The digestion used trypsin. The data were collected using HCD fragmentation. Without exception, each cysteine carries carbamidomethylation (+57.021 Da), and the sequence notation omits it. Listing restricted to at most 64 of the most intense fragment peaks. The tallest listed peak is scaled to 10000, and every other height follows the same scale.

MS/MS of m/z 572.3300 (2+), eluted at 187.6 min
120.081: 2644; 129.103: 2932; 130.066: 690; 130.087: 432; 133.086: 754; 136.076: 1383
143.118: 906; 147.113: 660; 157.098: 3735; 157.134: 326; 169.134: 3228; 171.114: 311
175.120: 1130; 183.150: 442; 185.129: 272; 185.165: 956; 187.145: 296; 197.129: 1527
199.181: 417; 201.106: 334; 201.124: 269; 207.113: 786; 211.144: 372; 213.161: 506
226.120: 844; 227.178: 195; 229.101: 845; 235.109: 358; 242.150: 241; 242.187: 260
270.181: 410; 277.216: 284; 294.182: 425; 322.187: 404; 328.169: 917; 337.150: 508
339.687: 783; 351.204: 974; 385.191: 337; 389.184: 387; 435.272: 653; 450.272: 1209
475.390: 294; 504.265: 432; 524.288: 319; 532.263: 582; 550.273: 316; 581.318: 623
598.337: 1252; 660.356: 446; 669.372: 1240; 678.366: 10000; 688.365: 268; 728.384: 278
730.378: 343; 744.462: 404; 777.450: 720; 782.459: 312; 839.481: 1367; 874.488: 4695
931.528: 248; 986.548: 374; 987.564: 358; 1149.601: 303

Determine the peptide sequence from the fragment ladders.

Given a precursor m/z of 572.3300 and a charge of 2+, the neutral mass equals 1142.645 Da.

y series, read from the C-terminus, beginning at water plus a proton (19.018):
y1 147.113: +128.095 = K
y2 294.182: +147.069 = F
y3 351.204: +57.022 = G
y4 450.272: +99.068 = V
y5 581.318: +131.046 = M
y6 678.366: +97.048 = P
y8 874.488: +196.122 = maybe P + V; order not shown
y9 987.564: +113.076 = L/I
The whole peptide (MH+) lies 156.09 above the last y ion, matching maybe R, or G + V; order not shown

We read the b series from the N-terminus, starting from a proton (1.007):
b 157.098: +156.091 = maybe R, or G + V; order not shown
b 270.181: +113.083 = L/I

Partial sequence: (156.091 Da)L(196.122 Da)PMVGFK. L is written for L/I.

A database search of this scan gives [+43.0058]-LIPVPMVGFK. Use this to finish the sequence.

156.091: [+43.0058]-L, 156.090 by calculation
196.122: PV, 196.121 by calculation
The whole peptide comes to 1142.652 Da, against 1142.645 measured.

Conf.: 0.99
Explained peaks: {"678.366": "y6", "874.488": "y8", "157.098": "b1", "169.134": "PV-CO internal", "129.103": "a1", "120.081": "immonium F", "197.129": "PV internal", "450.272": "y4", "351.204": "y3", "328.169": "VPM internal", "229.101": "PM internal", "339.687": "y6²⁺", "147.113": "y1", "581.318": "y5", "532.263": "PMVGF internal", "183.150": "IP-CO internal", "130.087": "y1-NH3", "294.182": "y2", "270.181": "b2", "211.144": "IP internal", "987.564": "y9", "385.191": "PMVG internal", "201.106": "PM-CO internal", "524.288": "PVPMV internal", "242.187": "a2"}